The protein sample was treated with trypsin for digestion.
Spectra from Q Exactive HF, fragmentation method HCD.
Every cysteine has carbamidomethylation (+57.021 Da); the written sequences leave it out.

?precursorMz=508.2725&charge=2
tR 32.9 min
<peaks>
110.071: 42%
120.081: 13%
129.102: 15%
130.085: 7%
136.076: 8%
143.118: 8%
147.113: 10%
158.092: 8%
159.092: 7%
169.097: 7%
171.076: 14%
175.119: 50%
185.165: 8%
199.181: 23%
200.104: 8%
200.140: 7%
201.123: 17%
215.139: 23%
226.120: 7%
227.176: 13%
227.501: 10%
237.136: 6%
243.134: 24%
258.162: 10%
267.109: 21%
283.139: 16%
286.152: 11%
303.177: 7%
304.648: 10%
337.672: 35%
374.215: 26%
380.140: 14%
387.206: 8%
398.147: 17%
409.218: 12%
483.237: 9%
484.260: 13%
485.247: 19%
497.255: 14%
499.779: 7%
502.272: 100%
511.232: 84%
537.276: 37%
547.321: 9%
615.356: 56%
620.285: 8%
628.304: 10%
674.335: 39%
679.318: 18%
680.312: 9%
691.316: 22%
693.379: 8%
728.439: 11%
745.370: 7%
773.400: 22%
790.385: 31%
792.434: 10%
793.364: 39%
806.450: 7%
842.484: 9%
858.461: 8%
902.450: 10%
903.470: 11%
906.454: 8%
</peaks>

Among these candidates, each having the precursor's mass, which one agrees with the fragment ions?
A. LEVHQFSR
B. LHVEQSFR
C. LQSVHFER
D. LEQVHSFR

The answer is A.

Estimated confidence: secure
Annotated peaks: {"imm. H": 110.071, "imm. F": 120.081, "y1-NH3": 158.092, "y1": 175.119, "a2": 215.139, "b2": 243.134, "y5(2+)": 337.672, "y6(2+)": 387.206, "y3": 409.218, "y4": 537.276, "y5": 674.335, "y6": 773.400, "y7": 902.450}